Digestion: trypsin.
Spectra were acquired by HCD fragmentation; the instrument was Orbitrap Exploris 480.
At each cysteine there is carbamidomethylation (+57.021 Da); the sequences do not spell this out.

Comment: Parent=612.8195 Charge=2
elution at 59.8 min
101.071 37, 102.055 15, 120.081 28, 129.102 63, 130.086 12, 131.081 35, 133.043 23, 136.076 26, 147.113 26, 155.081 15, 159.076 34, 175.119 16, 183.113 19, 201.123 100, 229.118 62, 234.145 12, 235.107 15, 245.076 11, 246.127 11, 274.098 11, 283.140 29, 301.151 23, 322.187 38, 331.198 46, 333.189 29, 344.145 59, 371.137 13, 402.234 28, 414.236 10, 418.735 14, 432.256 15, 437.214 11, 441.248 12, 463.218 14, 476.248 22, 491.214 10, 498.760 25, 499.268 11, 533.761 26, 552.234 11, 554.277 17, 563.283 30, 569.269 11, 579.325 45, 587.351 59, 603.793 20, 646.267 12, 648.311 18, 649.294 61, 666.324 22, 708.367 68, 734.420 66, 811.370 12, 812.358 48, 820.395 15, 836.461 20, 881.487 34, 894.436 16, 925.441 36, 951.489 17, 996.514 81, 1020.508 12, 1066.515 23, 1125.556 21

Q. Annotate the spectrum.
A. {"y(1)": 147.11, "y(2)": 234.15, "y(3)": 331.20, "y(4)": 402.23, "y(6)": 587.35, "y(7)": 734.42, "y(8)": 881.49, "y(8)++": 441.25, "y(9)": 996.51, "y(9)++": 498.76, "y(10)": 1125.56, "y(10)++": 563.28, "b(2)": 229.12, "b(3)": 344.15, "b(4)": 491.21, "b(8)": 894.44, "y(1)-H2O": 129.10, "y(1)-NH3": 130.09, "y(10)-H2O++": 554.28, "a(2)": 201.12, "a(4)": 463.22, "internal-ED": 245.08, "imm E": 102.06, "imm F": 120.08}

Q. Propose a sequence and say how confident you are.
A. VEDFFGKAPSK
Probability correct: 99%

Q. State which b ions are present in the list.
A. b2, b3, b4 and b8.